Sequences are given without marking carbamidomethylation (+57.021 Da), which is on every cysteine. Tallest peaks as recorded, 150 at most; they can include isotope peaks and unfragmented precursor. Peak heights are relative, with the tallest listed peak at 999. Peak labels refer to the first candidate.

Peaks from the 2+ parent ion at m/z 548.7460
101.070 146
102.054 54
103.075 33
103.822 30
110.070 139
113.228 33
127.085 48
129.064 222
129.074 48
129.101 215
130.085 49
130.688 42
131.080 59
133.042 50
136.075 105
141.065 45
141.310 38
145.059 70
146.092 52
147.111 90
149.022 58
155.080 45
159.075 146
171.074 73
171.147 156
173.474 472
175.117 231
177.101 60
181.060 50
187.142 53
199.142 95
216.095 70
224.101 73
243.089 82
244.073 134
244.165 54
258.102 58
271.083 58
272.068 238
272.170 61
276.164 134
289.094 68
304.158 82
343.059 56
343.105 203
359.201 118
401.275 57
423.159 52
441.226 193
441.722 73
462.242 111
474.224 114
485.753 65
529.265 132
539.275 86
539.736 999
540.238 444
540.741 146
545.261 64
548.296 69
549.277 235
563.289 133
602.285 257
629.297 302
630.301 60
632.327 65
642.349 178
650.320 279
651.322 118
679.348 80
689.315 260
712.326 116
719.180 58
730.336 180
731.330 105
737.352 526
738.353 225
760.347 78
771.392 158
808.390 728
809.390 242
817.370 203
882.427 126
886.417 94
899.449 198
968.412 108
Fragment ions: 175.117 y1 | 276.164 y2 | 462.242 y3 | 563.289 y4 | 650.320 y5 | 737.352 y6 | 808.390 y7 | 968.412 y8 | 289.094 b2 | 271.083 b2-18 | 272.068 b2-17 | 343.105 b3-17 | 101.070 a1 | 539.736 p-18^2 | 133.042 imm. C(cam) | 540.238 p-18^2+i | 540.741 p-18^2+2i | 651.322 y5+i | 738.353 y6+i | 809.390 y7+i
Putative peptide: QCASSTWTR [very high]
Mods: only the fixed ones
Elemental formula: C44H69N15O16S
Theoretical neutral mass: 1095.4767 Da
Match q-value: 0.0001
Observed mass: 1095.477 Da
Stretches of unproven order: none

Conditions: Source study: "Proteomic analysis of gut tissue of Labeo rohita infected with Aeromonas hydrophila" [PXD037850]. The origin of the sample is Labeo rohita. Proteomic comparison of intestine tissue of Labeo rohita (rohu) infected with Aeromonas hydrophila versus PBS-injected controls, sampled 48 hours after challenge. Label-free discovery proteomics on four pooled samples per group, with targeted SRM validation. The sample: material: intestine tissue; treatment: vehicle (PBS injection); time: 48 hours post infection. Digest: trypsin. Instrument: Orbitrap Fusion; fragmentation: HCD.